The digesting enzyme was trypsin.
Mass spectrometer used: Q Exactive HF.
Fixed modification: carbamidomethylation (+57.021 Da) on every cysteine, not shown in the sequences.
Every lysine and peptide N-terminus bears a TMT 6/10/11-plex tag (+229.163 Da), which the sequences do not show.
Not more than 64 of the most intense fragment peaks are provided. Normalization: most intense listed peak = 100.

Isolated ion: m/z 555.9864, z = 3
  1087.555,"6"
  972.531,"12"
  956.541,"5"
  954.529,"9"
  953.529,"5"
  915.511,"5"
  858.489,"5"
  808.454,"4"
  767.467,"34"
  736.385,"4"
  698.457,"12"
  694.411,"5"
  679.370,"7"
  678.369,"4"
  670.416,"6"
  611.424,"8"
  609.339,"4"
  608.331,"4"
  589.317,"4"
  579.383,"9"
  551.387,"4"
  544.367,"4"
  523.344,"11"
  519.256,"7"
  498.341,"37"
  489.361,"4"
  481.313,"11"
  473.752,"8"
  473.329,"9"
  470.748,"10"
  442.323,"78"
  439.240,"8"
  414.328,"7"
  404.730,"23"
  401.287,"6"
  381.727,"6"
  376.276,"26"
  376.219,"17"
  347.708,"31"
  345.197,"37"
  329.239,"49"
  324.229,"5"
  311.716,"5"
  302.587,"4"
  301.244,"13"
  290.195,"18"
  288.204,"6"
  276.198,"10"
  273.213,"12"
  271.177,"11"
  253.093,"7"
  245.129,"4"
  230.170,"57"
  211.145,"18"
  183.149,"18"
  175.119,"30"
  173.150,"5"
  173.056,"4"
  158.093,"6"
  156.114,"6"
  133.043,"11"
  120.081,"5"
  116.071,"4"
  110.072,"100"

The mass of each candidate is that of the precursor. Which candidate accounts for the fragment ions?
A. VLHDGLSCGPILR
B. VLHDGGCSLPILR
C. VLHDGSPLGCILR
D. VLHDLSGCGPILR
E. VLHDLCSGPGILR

Best fit: B
The counts of b and y ions that match are 14 for A, 19 for B, 13 for C, 12 for D and 11 for E.

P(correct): 99%
Matched peaks: 110.072 = Imm-H | 133.043 = Imm-C(cam) | 158.093 = y(1)-17 | 173.056 = int DG | 175.119 = y(1) | 183.149 = int LP-28 | 211.145 = int LP | 230.170 = cleaved tag | 253.093 = int HD | 271.177 = y(2)-17 | 288.204 = y(2) | 290.195 = b(3)^2 | 301.244 = a(1) | 324.229 = int LPI | 329.239 = b(1) | 347.708 = b(4)^2 | 376.219 = b(5)^2 | 401.287 = y(3) | 404.730 = b(6)^2 | 414.328 = a(2) | 442.323 = b(2) | 481.313 = y(4)-17 | 498.341 = y(4) | 519.256 = b(8)-18^2 | 551.387 = a(3) | 579.383 = b(3) | 611.424 = y(5) | 694.411 = b(4) | 698.457 = y(6) | 808.454 = b(6) | 858.489 = y(7) | 915.511 = y(8) | 954.529 = y(9)-18 | 972.531 = y(9) | 1087.555 = y(10)